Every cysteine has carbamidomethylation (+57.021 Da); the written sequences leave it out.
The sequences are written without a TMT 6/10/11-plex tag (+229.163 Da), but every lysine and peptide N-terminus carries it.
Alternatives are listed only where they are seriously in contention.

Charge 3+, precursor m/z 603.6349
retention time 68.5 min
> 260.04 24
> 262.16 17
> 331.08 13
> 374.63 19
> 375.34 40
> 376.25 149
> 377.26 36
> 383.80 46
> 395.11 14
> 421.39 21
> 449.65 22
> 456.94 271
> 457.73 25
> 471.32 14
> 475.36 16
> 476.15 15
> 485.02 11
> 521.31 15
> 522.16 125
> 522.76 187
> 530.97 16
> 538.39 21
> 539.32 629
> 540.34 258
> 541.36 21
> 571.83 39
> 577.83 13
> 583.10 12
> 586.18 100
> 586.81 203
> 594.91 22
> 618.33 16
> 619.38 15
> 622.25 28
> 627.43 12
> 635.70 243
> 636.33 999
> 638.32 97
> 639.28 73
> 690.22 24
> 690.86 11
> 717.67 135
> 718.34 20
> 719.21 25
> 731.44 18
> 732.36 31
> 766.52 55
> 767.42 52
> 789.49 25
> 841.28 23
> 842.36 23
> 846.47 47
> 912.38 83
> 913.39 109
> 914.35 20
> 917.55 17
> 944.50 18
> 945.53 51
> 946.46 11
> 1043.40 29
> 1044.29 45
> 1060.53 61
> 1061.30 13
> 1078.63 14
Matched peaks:
376.25	y1 +K
539.32	y2 +Y
638.32	y3 +V
766.52	y4 +Q
383.80	y4++
841.28	b4
912.38	b5 +A
456.94	b5++
1043.40	b6 +M
522.16	b6++
586.18	b7++ +Q
635.70	b8++ +V
717.67	b9++ +Y
377.26	y1 13C
540.34	y2 13C
Candidate peptides:
- CYCQAMQVYK, probability 99%
Elemental formula: C73[13C]8H127N17[15N]2O21S3 | Calculated monoisotopic mass: 1807.8825 Da | Precursor error: +0.2 ppm | Intensity explained: 47% | Bonds covered: 6 of 9 | From protein: Trafficking protein particle complex subunit 8 (TRAPPC8, Q9Y2L5) | Protein's organism: Homo sapiens | Measured neutral mass: 1807.883 Da

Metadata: Species sampled: Homo sapiens. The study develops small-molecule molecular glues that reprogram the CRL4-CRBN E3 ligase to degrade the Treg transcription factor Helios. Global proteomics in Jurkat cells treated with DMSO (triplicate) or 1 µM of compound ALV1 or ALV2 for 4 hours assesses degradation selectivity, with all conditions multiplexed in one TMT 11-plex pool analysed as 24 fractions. The sample: run type: fraction series; strain: Jurkat; material: cells; health: T-cell acute lymphoblastic leukemia cell line; time: 4 hours; tmt channels: vehicle (DMSO) x3, ALV1 1 µM, ALV2 1 µM; fraction: 4. Digestion protease: trypsin. The measurements used Orbitrap Fusion Lumos as the mass spectrometer and CID for fragmentation. Expect fragment mass errors of up to 0.5 m/z.